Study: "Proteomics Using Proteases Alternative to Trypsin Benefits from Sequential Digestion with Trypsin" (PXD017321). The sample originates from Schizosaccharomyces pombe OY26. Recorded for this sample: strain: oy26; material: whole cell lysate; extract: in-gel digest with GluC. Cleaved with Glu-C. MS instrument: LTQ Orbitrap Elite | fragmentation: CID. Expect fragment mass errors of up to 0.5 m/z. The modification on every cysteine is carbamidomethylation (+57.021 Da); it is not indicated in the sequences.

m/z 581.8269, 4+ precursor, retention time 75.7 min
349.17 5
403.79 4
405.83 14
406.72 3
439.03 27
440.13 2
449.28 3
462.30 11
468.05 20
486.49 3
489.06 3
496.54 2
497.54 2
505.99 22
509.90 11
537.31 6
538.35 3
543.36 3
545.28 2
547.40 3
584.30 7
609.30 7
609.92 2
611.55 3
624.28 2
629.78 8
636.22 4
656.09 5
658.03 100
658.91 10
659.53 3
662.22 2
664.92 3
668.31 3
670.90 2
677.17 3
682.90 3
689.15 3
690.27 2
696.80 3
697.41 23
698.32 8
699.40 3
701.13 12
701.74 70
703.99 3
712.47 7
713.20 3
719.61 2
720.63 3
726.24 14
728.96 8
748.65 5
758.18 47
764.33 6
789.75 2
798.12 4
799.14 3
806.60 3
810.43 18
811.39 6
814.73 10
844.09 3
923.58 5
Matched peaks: 509.90 = y8++, 658.03 = y12++, 701.74 = y13++, 468.05 = y13+++, 758.18 = y14++, 814.73 = y15++, 584.30 = b5, 697.41 = b6, 810.43 = b7, 405.83 = b7++, 923.58 = b8, 462.30 = b8++, 439.03 = y12+++ or b4-NH3, 505.99 = b9++ or y14+++, 698.32 = b6 isotope, 811.39 = b7 isotope
Putative IDs:
1. RADLQILISPAGAPDFKRRAE	99%
Mods: none
Molecular formula: C102H170N32O30
Calculated monoisotopic mass: 2323.2761 Da
Mass error: +1.0 ppm
Bonds covered: 6 of 20
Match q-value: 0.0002
Source protein: Probable sulfite reductase [NADPH] flavoprotein component (SPCC584.01c, Q09878)
Residues: 738-758
Protein's organism: Schizosaccharomyces pombe
Neutral mass: 2323.278 Da
Order not shown by the fragments: R1-Q5, P10-A13, P14-E21